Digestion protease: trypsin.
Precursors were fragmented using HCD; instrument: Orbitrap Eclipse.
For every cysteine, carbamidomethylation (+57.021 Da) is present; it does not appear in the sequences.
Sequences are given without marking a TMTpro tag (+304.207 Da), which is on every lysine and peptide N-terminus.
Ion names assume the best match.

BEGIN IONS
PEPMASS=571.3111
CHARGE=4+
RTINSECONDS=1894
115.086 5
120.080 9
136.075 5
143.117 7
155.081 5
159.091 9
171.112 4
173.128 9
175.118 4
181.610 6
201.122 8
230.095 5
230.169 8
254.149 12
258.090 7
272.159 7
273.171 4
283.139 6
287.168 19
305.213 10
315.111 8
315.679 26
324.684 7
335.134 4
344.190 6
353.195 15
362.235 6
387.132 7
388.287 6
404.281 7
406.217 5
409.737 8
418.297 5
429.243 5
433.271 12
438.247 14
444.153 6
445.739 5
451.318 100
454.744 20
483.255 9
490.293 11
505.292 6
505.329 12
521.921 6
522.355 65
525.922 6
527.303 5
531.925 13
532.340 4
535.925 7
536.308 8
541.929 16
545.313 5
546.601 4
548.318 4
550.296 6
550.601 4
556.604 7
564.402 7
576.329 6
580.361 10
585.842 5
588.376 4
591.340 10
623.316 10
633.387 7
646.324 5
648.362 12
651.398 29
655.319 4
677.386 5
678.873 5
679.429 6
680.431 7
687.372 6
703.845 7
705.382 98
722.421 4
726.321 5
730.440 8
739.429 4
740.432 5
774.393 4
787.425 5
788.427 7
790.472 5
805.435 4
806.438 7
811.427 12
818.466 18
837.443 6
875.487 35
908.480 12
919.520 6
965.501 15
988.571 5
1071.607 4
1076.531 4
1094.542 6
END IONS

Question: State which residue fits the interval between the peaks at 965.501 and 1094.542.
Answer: The distance between the peaks is 129.041, which fits the residue mass of glutamate (E), 129.043.

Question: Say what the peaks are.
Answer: 451.32 = y1, 522.36 = y2, 651.40 = y3, 811.43 = y4, 406.22 = y4++, 908.48 = y5, 454.74 = y5++, 965.50 = y6, 483.26 = y6++, 1094.54 = y7, 362.24 = b1, 433.27 = b2, 490.29 = b3, 591.34 = b4, 648.36 = b5, 705.38 = b6, 818.47 = b7, 875.49 = b8, 988.57 = b9, 505.33 = y2-NH3, 633.39 = y3-H2O, 445.74 = y5-H2O++, 1076.53 = y7-H2O, 837.44 = y14-H2O++, 687.37 = b6-H2O, 1071.61 = b10-H2O, 677.39 = a6, 790.47 = a7, 143.12 = int GL-CO, 155.08 = int GP, 171.11 = int GL, 173.13 = int TV-CO, 201.12 = int TV, 230.10 = int PC-CO, 254.15 = int GLT-H2O, 258.09 = int PC, 272.16 = int GLT, 315.11 = int GPC, 387.13 = int PCE, 444.15 = int EGPC, 305.21 = cleaved tag

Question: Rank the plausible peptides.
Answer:
- GAGTGGLGLTVEGPCEAK	very strong

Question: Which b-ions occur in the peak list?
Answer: b1, b2, b3, b4, b5, b6, b7, b8 and b9.

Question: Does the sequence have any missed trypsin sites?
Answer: The peptide contains none.